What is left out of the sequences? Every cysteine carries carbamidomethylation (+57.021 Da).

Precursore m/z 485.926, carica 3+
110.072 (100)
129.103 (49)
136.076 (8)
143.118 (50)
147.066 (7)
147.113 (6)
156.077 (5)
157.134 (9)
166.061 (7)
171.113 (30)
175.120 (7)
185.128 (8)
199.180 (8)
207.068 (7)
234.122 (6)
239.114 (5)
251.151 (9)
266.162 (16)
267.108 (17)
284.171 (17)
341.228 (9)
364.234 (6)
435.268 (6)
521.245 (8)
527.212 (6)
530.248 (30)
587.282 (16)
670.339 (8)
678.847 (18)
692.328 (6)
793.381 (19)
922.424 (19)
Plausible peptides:
#1 VAILHETGSYTHK	99%
Modified residues: none
Molecular formula: C65H102N18O20
Matched intensity: 85%
Source protein: DNA excision repair protein ERCC-6 (ERCC6, Q03468)
Species: Homo sapiens
Observed mass: 1454.756 Da
Peaks accounted for: 147.113 is y1 +K; 284.171 is y2 +H; 692.328 is y6; 793.381 is y7 +T; 922.424 is y8 +E; 530.248 is y9^2+ +H; 678.847 is y12^2+ +AIL; 171.113 is b2 +VA; 129.103 is y1-H2O; 266.162 is y2-H2O; 521.245 is y9-H2O^2+; 670.339 is y12-NH3^2+; 143.118 is a2; 157.134 is internal-AI-CO; 185.128 is internal-AI; 239.114 is internal-TH; 251.151 is internal-LH; 267.108 is internal-HE; 364.234 is internal-ILH; 435.268 is internal-AILH; 110.072 is Imm-H; 136.076 is Imm-Y

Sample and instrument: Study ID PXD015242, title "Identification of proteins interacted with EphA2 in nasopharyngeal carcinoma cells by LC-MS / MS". The material is from Homo sapiens. Experimental condition: strain: 5-8F nasopharyngeal carcinoma cell line; material: cell lysate; health: nasopharyngeal carcinoma; extract: anti-EphA2 co-immunoprecipitate, SDS-PAGE in-gel tryptic digest. The digestion used trypsin. Fragmentation by HCD; spectra measured on Q Exactive.